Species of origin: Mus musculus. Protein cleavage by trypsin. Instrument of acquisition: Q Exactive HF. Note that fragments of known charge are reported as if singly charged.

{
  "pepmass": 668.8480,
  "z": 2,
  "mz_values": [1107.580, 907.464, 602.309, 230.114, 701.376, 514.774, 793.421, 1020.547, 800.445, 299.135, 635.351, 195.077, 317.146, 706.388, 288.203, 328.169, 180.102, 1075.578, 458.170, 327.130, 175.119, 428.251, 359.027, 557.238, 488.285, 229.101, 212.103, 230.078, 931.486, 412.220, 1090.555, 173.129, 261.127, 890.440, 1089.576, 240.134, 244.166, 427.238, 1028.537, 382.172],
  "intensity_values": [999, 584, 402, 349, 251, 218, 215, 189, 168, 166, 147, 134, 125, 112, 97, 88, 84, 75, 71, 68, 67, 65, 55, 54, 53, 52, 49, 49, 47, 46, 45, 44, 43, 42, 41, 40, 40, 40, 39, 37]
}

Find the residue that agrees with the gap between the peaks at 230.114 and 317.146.
The residue matching the gap of 87.032 is serine (S), residue mass 87.032.

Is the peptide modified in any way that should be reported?
The answer is no.

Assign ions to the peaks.
175.12 [y1], 288.20 [y2], 488.29 [y4], 635.35 [y5], 706.39 [y6], 793.42 [y7], 907.46 [y8], 1020.55 [y9], 1107.58 [y10], 230.11 [b2], 317.15 [b3], 890.44 [y8-NH3], 1089.58 [y10-H2O], 1090.56 [y10-NH3], 212.10 [b2-H2O], 299.14 [b3-H2O], 412.22 [b4-H2O]

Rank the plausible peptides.
* TQSINSAFAELR (confident)

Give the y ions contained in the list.
y1, y2, y4, y5, y6, y7, y8, y9 and y10.

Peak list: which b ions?
b2 and b3.

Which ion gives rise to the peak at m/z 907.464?
m/z 907.464 is assigned as y8, that is, the last 8 residues (NSAFAELR), charge 1+.

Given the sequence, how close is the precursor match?
The computed m/z is 668.8464; the error is therefore +2.4 ppm.